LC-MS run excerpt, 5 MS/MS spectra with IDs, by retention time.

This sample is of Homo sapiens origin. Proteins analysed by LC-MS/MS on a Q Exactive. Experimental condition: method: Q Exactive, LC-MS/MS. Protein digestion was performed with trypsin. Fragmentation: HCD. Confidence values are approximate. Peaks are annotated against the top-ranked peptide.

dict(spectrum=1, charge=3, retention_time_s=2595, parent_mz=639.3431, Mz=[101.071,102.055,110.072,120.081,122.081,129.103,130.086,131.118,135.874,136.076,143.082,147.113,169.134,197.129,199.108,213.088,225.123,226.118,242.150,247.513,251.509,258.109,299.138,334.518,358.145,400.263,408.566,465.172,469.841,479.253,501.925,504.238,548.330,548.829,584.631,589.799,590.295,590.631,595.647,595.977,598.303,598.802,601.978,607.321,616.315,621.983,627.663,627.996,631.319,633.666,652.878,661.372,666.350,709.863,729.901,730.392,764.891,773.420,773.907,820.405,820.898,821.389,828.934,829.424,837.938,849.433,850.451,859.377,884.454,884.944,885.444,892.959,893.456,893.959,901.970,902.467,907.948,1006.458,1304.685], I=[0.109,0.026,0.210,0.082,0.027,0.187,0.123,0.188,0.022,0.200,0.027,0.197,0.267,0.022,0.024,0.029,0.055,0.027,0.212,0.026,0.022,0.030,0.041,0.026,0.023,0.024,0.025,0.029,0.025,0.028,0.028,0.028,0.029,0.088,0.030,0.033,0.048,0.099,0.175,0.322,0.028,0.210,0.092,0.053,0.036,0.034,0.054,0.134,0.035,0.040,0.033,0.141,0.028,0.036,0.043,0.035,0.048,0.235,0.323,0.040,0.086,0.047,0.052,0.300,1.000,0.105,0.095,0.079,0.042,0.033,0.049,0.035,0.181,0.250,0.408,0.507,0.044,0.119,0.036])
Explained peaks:
101.071: immonium Q
102.055: immonium E
110.072: immonium H
120.081: immonium F
129.103: y1-H2O
130.086: y1-NH3
136.076: immonium Y
147.113: y1
225.123: b2-NH3
242.150: b2
258.109: int(QE)
548.330: y8^2
633.666: parent-NH3^3
661.372: y10^2
729.901: y11^2
773.420: y12^2
828.934: y13-H2O^2
829.424: y13-NH3^2
837.938: y13^2
892.959: y14-H2O^2
893.456: y14-NH3^2
893.959: y14-NH3^2 iso1
901.970: y14^2
902.467: y14^2 iso1
Shortlist: {"IQESHPELRRVYFNK": "99%"}
Chemical formula: C86H134N26O24; Organism: Homo sapiens; Measured neutral mass: 1915.007 Da; Order not shown by the fragments: P6-E7, L8-N14

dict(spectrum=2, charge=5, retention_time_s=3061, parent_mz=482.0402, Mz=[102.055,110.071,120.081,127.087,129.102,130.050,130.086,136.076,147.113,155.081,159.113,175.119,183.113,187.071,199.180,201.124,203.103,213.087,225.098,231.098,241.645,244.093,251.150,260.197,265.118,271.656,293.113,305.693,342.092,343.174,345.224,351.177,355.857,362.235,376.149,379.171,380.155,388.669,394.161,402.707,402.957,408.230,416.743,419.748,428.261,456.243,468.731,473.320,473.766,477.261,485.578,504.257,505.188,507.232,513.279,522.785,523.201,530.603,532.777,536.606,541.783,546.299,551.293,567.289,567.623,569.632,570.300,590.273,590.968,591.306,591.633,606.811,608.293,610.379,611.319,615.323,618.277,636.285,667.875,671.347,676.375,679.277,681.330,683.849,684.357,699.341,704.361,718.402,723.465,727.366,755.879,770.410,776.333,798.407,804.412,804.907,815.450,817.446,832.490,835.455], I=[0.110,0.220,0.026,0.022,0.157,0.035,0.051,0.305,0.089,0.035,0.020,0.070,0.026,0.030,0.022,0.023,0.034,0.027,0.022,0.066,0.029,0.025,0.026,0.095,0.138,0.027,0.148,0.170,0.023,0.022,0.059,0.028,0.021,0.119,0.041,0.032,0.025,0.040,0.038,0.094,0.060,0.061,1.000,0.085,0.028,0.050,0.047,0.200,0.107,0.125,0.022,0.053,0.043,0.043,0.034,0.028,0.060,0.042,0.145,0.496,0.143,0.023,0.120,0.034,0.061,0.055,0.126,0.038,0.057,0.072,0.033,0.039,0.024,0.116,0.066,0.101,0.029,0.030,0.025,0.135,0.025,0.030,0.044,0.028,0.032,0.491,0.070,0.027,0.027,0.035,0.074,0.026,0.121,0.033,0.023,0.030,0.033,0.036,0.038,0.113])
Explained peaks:
102.055: a1
110.071: immonium H
127.087: int(PG-CO)
136.076: immonium Y
155.081: int(PG)
175.119: y1
187.071: int(GE)
213.087: int(PD)
225.098: int(SH)
244.093: int(GGE)
343.174: b3
376.149: int(DPY)
379.171: int(PGSH)
408.230: y6-NH3^2
416.743: y6^2
456.243: y11^3
504.257: y13^3
507.232: int(PGSHQ)
513.279: b5
522.785: y8^2
536.606: y14^3
551.293: y9^2
569.632: y15^3
570.300: b6
606.811: y10-NH3^2
615.323: y10^2
671.347: a7
681.330: b14^2
683.849: y11^2
684.357: y11^2 iso1
699.341: b7
718.402: y5-NH3
727.366: y12^2
755.879: y13^2
770.410: a8
798.407: b8
804.412: y14^2
804.907: y14^2 iso1
815.450: y6-NH3
832.490: y6
Shortlist: {"ERGLGGEVPGSHQGPDPYRQLR selected as M+1": "90%"}
Chemical formula: C102H161N35O33; Organism: Homo sapiens; Measured neutral mass: 2405.165 Da (M+1 peak); Order not shown by the fragments: E1-G3, L4-G5, P15-D16, P17-L21

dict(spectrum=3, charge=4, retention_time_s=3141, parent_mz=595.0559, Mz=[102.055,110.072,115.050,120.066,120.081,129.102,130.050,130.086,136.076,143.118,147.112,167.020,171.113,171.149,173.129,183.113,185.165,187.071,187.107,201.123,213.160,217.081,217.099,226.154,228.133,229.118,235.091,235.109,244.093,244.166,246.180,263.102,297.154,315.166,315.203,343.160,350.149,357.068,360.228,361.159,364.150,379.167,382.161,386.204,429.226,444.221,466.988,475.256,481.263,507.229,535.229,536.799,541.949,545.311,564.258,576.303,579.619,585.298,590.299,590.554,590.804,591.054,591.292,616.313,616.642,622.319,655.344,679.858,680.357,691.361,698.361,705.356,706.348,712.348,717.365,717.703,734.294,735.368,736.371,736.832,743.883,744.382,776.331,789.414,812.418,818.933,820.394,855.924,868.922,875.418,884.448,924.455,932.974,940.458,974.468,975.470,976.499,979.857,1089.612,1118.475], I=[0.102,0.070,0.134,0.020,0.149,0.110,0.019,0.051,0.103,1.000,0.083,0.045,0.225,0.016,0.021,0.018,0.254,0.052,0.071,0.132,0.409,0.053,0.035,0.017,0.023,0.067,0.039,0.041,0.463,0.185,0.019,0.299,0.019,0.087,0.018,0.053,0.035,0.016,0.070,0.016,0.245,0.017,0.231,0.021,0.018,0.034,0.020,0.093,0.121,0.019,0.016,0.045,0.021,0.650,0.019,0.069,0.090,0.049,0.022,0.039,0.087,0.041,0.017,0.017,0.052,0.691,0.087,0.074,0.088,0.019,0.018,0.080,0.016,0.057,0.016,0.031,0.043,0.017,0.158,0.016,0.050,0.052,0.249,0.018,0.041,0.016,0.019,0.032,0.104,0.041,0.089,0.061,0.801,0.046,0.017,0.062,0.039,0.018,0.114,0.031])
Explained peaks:
102.055: immonium E
110.072: immonium H
115.050: int(GG)
129.102: y1-H2O
130.086: y1-NH3
136.076: immonium Y
143.118: a2
147.112: y1
171.113: b2
187.071: int(GE)
201.123: int(EV-CO)
228.133: b3
229.118: int(EV)
244.093: int(GGE)
343.160: int(GGEV)
507.229: int(PGSHQ)
536.799: y8-NH3^2
541.949: y13^3
545.311: y8^2
590.554: parent-H2O^4
590.804: parent-NH3^4
591.054: parent-NH3^4 iso1
622.319: y16^3
655.344: y17^3
679.858: y11^2
680.357: y11^2 iso1
698.361: y18^3
717.365: y19^3
717.703: y19^3 iso1
735.368: y12-NH3^2
736.371: y20^3
743.883: y12^2
744.382: b21^3
812.418: y13^2
855.924: y14^2
884.448: y15^2
924.455: y16-NH3^2
932.974: y16^2
1089.612: y8
Shortlist: {"GLGGEVPGSHQGPDPYRQLREK": "99%"}
Chemical formula: C102H161N33O33; Organism: Homo sapiens; Measured neutral mass: 2376.194 Da; Order not shown by the fragments: G1-L2, G12-D14, P15-E21

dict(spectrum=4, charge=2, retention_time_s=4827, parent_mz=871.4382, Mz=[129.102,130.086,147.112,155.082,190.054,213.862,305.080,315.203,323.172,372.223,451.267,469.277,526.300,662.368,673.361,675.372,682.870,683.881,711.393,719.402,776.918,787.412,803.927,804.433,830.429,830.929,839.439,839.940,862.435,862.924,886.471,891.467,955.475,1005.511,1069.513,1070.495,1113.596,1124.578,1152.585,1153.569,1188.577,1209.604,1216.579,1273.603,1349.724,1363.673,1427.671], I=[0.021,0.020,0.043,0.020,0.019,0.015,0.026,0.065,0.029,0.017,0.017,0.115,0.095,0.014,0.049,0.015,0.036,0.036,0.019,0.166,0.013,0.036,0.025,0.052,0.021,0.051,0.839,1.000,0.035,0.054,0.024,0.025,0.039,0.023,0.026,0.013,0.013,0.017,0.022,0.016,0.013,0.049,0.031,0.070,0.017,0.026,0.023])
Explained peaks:
129.102: y1-H2O
130.086: y1-NH3
147.112: y1
190.054: b1
305.080: b2
315.203: y3
323.172: int(PGPA)
372.223: y4
469.277: y5
526.300: y6
673.361: y7
675.372: y13-NH3^2
683.881: y13^2
719.402: y14^2
776.918: y15^2
787.412: y8
839.439: parent-CH4SO^2
839.940: parent-CH4SO^2 iso1
862.435: parent-H2O^2
862.924: parent-NH3^2
886.471: y9
891.467: b8-CH4SO
955.475: b8
1005.511: b9-CH4SO
1069.513: b9
1113.596: y11
1152.585: b10-CH4SO
1188.577: a10
1209.604: b11-CH4SO
1216.579: b10
1273.603: b11
1349.724: y13-NH3
1363.673: b13-CH4SO
1427.671: b13
Shortlist: {"(ac)-M(ox)DAPRQVVNFGPGPAK": "99%"}
Chemical formula: C76H120N22O23S; Organism: Homo sapiens; Measured neutral mass: 1740.862 Da; Order not shown by the fragments: P4-R5, Q6-V7, P14-A15

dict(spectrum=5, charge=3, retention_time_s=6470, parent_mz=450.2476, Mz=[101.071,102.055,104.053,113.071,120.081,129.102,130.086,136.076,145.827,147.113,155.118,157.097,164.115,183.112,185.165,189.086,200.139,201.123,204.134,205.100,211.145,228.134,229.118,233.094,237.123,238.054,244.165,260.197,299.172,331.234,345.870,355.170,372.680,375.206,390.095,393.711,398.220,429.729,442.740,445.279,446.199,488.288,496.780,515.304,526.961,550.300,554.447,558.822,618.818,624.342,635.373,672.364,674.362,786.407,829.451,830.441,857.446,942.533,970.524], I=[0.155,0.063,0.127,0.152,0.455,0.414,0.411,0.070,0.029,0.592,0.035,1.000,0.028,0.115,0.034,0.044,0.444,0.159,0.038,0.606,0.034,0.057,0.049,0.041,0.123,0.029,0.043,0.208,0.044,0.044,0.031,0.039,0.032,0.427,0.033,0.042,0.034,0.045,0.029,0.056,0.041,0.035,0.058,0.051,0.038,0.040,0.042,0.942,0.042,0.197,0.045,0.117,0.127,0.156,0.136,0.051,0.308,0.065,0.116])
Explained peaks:
104.053: immonium M
129.102: y1-H2O
130.086: y1-NH3
147.113: y1
205.100: a2
233.094: b2
260.197: y2
299.172: int(LNA)
331.234: y3
445.279: y4
446.199: int(SSRD)
515.304: y9^2
558.822: y10^2
624.342: y11^2
Shortlist: {"TMSSRDLLNALK": "99%"}
Chemical formula: C56H101N17O19S; Measured neutral mass: 1347.721 Da; Order not shown by the fragments: S4-L8